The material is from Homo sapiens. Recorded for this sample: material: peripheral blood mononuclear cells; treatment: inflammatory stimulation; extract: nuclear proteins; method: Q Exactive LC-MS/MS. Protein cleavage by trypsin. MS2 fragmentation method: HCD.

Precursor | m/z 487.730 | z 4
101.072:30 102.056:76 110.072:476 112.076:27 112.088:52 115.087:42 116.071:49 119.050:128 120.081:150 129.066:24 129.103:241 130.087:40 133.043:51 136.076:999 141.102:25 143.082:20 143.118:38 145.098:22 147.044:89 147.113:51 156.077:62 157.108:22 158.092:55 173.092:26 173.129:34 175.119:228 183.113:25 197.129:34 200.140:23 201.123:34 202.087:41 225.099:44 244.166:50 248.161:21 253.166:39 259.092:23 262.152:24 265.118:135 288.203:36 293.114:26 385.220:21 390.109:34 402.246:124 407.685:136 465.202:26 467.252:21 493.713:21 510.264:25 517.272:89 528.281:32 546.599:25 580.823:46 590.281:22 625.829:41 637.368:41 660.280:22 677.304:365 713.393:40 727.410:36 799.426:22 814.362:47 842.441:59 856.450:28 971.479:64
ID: YEELRVTAGN[+0.9840]HC[+57.0215]DNLR
Assignment confidence: firm, 99%
Cleavages seen: 9 of 15 | Observed mass: 1946.891 Da
Assignments: int. AG-CO (101.072), Imm-E (102.056), Imm-H (110.072), Imm-R-NH3 (112.088), int. AG (129.066), Imm-C(cam) (133.043), Imm-Y (136.076), int. TA-CO (145.098), y1-H2O (157.108), y1-NH3 (158.092), int. TA (173.092), int. VT-CO (173.129), y1 (175.119), int. VT-H2O (183.113), int. VT (201.123), int. EE (259.092), a2 (265.118), y2 (288.203), b2 (293.114), y3-NH3 (385.220), int. C[+57.0215]DN (390.109), y3 (402.246), y6++ (407.685), y7++ (465.202), y8++ (493.713), b9++ (510.264), y4 (517.272), int. EELR (528.281), y5-NH3 (660.280), y5 (677.304), y6 (814.362)